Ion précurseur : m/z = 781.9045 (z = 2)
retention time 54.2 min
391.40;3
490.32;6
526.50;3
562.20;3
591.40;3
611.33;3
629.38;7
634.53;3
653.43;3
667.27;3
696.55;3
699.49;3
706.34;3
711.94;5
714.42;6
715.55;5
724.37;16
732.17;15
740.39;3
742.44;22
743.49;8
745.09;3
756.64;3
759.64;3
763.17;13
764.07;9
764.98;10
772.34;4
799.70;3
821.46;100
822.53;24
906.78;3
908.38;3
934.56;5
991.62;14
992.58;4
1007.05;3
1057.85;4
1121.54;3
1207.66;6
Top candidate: ILESEGIPAYVESR (confidence 99%)
PTMs: none | Molecular formula: C69H111N17O24 | Theoretical neutral mass: 1561.7988 Da | Precursor error: -2.8 ppm | Explained intensity: 66% | Cleavages seen: 7 of 13 | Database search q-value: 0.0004 | Organism: Butyrivibrio fibrisolvens | Observed mass: 1561.794 Da
Ion assignments:
- y4, 490.32
- b6-H2O, 611.33
- b6, 629.38
- y5, 653.43
- y6-H2O, 706.34
- a7, 714.42
- y6, 724.37
- b7, 742.44
- b7 13C, 743.49
- y7, 821.46
- y7 13C, 822.53
- y8, 934.56
- y9, 991.62
- y9 13C, 992.58
- y11, 1207.66

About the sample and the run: Seven gut bacterial species were grown in YCFA medium with wheat straw fiber or fructose as single cultures, pairwise cultures and four-member consortia to test how community partners reshape each species' proteome. Cell pellets and culture supernatants were profiled by GeLC-MS/MS or fractionated shotgun proteomics. Cleaved with trypsin. Precursors were fragmented using CID. Low-resolution MS/MS; allow 0.5 m/z on fragment masses.